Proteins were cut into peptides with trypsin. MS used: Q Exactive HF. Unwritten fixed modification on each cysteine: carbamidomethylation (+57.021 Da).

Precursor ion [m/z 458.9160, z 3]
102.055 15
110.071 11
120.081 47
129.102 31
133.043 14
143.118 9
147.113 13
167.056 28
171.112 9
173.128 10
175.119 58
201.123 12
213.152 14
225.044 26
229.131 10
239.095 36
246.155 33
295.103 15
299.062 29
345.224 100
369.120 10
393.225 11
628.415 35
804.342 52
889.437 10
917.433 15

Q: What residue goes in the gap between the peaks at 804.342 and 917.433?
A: A gap of 113.091 fits leucine or isoleucine (L/I), residue mass 113.084.

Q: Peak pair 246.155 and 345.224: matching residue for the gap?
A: The spacing comes out at 99.069. That corresponds to valine (V), residue mass 99.068.

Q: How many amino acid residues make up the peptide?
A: Its length is 13 residues.

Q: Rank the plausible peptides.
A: ADRSTSEGLIVAR (confident, 99%)

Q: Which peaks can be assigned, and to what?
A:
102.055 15 imm. E
110.071 11 ?
120.081 47 ?
129.102 31 ?
133.043 14 ?
143.118 9 int. GL-CO
147.113 13 ?
167.056 28 ?
171.112 9 int. GL
173.128 10 ?
175.119 58 y1
201.123 12 ?
213.152 14 ?
225.044 26 ?
229.131 10 y2-NH3
239.095 36 ?
246.155 33 y2
295.103 15 ?
299.062 29 ?
345.224 100 y3
369.120 10 ?
393.225 11 ?
628.415 35 y6
804.342 52 b8
889.437 10 a9
917.433 15 b9

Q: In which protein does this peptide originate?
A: Translation elongation factor Ts (tsf, A0ACD4B1G6, Microbacterium maritypicum), residues 53 to 65.

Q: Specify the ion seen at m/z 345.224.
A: m/z 345.224 is labelled y3, which refers to the last 3 residues (VAR), charge 1+.